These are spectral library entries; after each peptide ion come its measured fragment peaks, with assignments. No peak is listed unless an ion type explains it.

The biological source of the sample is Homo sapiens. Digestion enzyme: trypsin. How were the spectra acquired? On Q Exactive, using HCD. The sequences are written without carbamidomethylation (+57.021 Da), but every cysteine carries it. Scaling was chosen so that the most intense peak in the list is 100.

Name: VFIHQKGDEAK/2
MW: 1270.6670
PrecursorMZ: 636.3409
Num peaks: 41
110.071 49 imm H
120.081 32 imm F
129.102 43 y(1)-18
130.086 26 y(1)-17
147.113 41 y(1)
200.139 7 y(2)-18
218.150 54 y(2)
219.149 66 a(2)
223.155 6 internal IH-28
247.144 86 b(2)
251.150 14 internal IH
266.125 18 internal HQ
329.182 21 y(3)-18
347.192 17 y(3)
379.210 8 internal IHQ
394.219 6 internal HQK
398.218 5 internal FIH
447.725 8 y(8)-18^2
456.730 95 y(8)^2
469.291 15 a(4)
497.286 29 b(4)
504.760 4 y(9)-17^2
513.272 56 y(9)^2
519.240 32 y(5)
563.285 6 b(10)^2
586.806 42 y(10)^2
625.345 23 b(5)
627.334 10 p-18^2
647.335 43 y(6)
753.440 10 b(6)
757.382 20 y(7)-18
758.367 39 y(7)-17
775.393 46 y(7)
894.442 11 y(8)-18
912.451 100 y(8)
925.487 23 b(8)
1007.526 5 y(9)-18
1025.536 42 y(9)
1054.530 26 b(9)
1125.567 18 b(10)
1172.609 5 y(10)
Assignment confidence: secure

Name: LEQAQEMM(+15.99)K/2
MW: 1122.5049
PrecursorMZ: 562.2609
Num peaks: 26
101.071 30 imm Q
102.055 16 imm E
129.102 100 y(1)-18
130.086 18 y(1)-17
147.113 31 y(1)
215.139 73 a(2)
230.150 9 y(2)-64
243.134 36 b(2)
294.148 20 y(2)
361.189 8 y(3)-64
371.192 10 b(3)
425.187 18 y(3)
432.190 26 y(7)-18^2
490.231 8 y(4)-64
554.230 20 y(4)
618.289 8 y(5)-64
665.262 13 y(5)-17
682.288 14 y(5)
689.327 29 y(6)-64
753.325 37 y(6)
817.385 25 y(7)-64
863.374 10 y(7)-18
864.359 26 y(7)-17
881.384 29 y(7)
946.432 10 y(8)-64
1010.427 11 y(8)
Assignment confidence: probable

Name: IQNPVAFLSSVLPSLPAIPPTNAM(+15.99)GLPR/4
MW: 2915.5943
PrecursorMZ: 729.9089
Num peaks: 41
120.081 10 imm F
141.102 5 internal PA-28
167.081 7 internal PS-18
169.097 18 internal PA
185.092 5 internal PS
242.150 9 b(2)
272.171 4 y(2)
280.165 14 internal LPS-18
282.181 13 internal LPA
298.176 9 internal LPS
311.170 3 internal NPV
356.193 6 b(3)
382.207 4 internal NPVA
395.265 3 internal LPAI
466.265 12 internal PSLPA
486.749 8 y(9)^2
503.276 31 y(10)-64^2
526.269 5 y(10)-18^2
528.318 3 internal PVAFL
535.276 100 y(10)^2
552.312 3 b(5)
579.349 14 internal PSLPAI
623.350 12 b(6)
675.861 3 y(13)^2
753.393 5 b(7)-17
770.417 20 b(7)
774.391 3 y(7)
811.441 2 y(8)-64
875.441 4 y(8)
883.502 7 b(8)
908.493 10 y(9)-64
972.491 16 y(9)
1005.545 31 y(10)-64
1039.553 6 b(10)-18
1051.531 3 y(10)-18
1069.544 60 y(10)
1138.624 4 b(11)-18
1156.639 3 b(11)
1269.720 3 b(12)
1286.715 6 y(13)-64
1350.723 8 y(13)
Assignment confidence: secure

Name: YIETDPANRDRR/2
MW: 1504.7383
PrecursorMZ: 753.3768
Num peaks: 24
112.087 2 imm R-17
136.075 2 imm Y
157.108 3 y(1)-18
175.119 45 y(1)
249.159 4 a(2)
277.154 2 b(2)
313.209 4 y(2)-18
314.193 2 y(2)-17
331.220 17 y(2)
406.197 2 b(3)
433.738 65 y(7)-18^2
434.234 25 y(7)-17^2
442.744 72 y(7)^2
541.775 3 y(9)-18^2
550.783 3 y(9)^2
554.267 7 internal PANRD
622.272 3 b(5)
666.318 5 b(11)^2
710.367 7 internal PANRDR
744.369 100 p-18^2
1060.506 2 b(9)
1175.531 21 b(10)
1313.624 3 b(11)-18
1331.634 17 b(11)
Assignment confidence: probable